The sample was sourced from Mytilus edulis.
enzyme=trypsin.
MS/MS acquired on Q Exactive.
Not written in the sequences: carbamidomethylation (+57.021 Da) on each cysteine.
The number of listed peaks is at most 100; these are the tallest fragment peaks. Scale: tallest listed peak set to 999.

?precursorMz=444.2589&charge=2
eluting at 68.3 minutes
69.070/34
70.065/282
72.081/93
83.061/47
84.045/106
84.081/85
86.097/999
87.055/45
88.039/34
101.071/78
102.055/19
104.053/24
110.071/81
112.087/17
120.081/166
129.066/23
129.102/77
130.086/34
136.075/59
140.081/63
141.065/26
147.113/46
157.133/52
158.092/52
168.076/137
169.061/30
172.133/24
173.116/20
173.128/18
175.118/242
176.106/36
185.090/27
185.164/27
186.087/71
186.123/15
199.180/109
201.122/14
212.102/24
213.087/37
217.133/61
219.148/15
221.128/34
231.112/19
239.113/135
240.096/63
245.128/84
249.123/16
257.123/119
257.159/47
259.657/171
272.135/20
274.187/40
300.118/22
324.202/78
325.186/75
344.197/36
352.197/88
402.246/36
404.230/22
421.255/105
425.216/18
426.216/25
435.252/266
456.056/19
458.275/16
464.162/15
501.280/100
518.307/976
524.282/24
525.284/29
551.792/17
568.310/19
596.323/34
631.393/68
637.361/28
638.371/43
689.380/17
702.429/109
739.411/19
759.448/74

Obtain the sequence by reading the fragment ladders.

The precursor has m/z 444.2589 and charge 2+, which gives a neutral mass of 886.503 Da.

y ladder, read from the C-terminal end, beginning with water plus a proton (19.018):
y1 175.118: +156.100 = R
y2 274.187: +99.069 = V
y3 421.255: +147.068 = F
y4 518.307: +97.052 = P
y5 631.393: +113.086 = L/I
y6 702.429: +71.036 = A
y7 759.448: +57.019 = G
The gap from the last y ion to the whole peptide (MH+) is 128.06, which corresponds to Q

For the b series, read from the N-terminus and start from a proton (1.007):
b2 186.087: +185.080 = a gap (could be A + N, or G + Q, in either order)
b3 257.123: +71.036 = A

It matches QGAIPFVR, which is 886.502 Da by calculation. Note that the steps do not separate L from I.

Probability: 99%
Matched peaks:
70.065: imm P
72.081: imm V
84.045: imm Q-NH3
86.097: imm L/I
101.071: a1
112.087: imm R-NH3
120.081: imm F
129.066: internal GA
158.092: a2
168.076: b2-H2O
169.061: b2-NH3
175.118: y1
186.087: b2
217.133: internal PF-CO
239.113: b3-H2O
240.096: b3-NH3
245.128: internal PF
257.123: b3
257.159: y2-NH3
259.657: y4++
274.187: y2
344.197: internal PFV
352.197: b4-H2O
404.230: y3-NH3
421.255: y3
435.252: p-H2O++
501.280: y4-NH3
518.307: y4
596.323: b6-H2O
631.393: y5
702.429: y6
759.448: y7